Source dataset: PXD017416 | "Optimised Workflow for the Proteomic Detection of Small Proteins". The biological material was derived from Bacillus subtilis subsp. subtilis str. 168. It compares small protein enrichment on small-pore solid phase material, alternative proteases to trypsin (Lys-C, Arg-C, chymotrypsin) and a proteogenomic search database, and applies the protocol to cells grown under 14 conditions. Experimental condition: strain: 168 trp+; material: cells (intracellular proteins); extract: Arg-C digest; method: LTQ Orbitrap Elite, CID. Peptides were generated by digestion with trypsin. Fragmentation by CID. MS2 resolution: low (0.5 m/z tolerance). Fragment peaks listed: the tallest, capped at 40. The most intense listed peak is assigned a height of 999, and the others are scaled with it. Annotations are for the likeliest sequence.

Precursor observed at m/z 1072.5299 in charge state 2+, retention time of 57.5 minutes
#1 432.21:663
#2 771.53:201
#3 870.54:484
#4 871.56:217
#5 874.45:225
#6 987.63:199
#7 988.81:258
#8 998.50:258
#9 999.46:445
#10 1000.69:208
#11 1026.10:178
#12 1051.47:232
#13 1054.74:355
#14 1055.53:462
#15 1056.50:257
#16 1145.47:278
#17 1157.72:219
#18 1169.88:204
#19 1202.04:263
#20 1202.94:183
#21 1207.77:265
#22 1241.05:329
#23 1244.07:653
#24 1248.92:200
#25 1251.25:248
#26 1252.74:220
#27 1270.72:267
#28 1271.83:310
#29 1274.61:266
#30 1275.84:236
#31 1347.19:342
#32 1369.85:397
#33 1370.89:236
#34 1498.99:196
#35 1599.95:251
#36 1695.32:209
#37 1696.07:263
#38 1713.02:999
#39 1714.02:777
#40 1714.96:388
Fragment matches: 432.21 -> y(4) | 771.53 -> b(7) | 870.54 -> b(8) | 871.56 -> b(8) isotope | 874.45 -> y(8) | 987.63 -> y(9) | 999.46 -> b(9) | 1145.47 -> y(11) | 1157.72 -> b(11) | 1252.74 -> b(12)-H2O | 1270.72 -> b(12) | 1274.61 -> y(12) | 1369.85 -> b(13) | 1370.89 -> b(13) isotope | 1498.99 -> b(14) | 1599.95 -> b(15) | 1696.07 -> b(16)-NH3 | 1713.02 -> b(16) | 1714.02 -> b(16) isotope | 1714.96 -> y(16)
Leading candidate: AKDDVIEVEGTIVETLPNAM
Confidence: 0.99
Modified residues: none
Molecular formula: C92H154N22O34S
Precursor mass error: -12.4 ppm
Matched intensity: 56%
Cleavages seen: 10 of 19
Protein: Translation initiation factor IF-1 (infA, P20458)
Protein positions: 2-21
Precursor neutral mass: 2143.045 Da
Cleavage: one end was not made by the enzyme
Order not shown by the fragments: A1-D4, V5-E7, G10-T11, P17-M20